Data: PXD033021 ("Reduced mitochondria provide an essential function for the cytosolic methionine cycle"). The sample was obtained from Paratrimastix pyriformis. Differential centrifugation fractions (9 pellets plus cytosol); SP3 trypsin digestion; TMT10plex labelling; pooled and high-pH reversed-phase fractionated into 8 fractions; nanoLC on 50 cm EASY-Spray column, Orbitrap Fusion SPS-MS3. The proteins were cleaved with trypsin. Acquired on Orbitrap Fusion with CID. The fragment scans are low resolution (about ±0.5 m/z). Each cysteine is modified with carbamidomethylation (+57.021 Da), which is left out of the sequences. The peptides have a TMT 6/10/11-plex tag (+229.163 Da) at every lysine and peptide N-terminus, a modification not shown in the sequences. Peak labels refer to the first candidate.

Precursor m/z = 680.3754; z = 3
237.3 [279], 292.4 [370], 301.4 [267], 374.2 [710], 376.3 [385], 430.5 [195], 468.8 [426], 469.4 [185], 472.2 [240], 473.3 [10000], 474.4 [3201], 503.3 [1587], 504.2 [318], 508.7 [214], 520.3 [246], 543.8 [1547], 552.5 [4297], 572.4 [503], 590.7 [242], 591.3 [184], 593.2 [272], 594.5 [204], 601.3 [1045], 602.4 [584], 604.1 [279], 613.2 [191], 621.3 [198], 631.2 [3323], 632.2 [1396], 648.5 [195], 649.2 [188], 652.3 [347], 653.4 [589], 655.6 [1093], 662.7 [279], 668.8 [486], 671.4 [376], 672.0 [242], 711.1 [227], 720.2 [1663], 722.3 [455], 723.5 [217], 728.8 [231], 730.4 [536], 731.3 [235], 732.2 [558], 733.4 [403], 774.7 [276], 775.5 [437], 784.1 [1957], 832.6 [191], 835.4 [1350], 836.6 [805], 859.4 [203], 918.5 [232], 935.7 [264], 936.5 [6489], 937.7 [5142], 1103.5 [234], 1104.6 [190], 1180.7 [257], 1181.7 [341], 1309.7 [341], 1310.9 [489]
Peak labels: 376.3 -> y1 +K, 473.3 -> y2 +P, 601.3 -> y3 +Q, 730.4 -> y4 +E, 859.4 -> y5 +E, 1103.5 -> y7 +PF, 552.5 -> y7^2, 722.3 -> b4, 835.4 -> b5 +L, 936.5 -> b6 +T, 468.8 -> b6^2, 1180.7 -> b8 +PF, 590.7 -> b8^2, 1309.7 -> b9 +E, 655.6 -> b9^2, 720.2 -> b10^2 +E, 784.1 -> b11^2 +Q, 918.5 -> b6-H2O, 543.8 -> y7-NH3^2 or y7-H2O^2, 474.4 -> y2 M+1, 723.5 -> b4 M+1, 731.3 -> y4 M+1, 836.6 -> b5 M+1, 1104.6 -> y7 M+1
Likeliest peptide: VTYELTPFEEQPK [confident]
Modified residues: only the fixed ones
Molecular formula: C89[13C]8H149N17[15N]2O28
Mass error: +0.7 ppm
Matched intensity: 62%
Source protein: Uncharacterized protein (PAPYR_3225, A0ABQ8UN28)
Organism: Paratrimastix pyriformis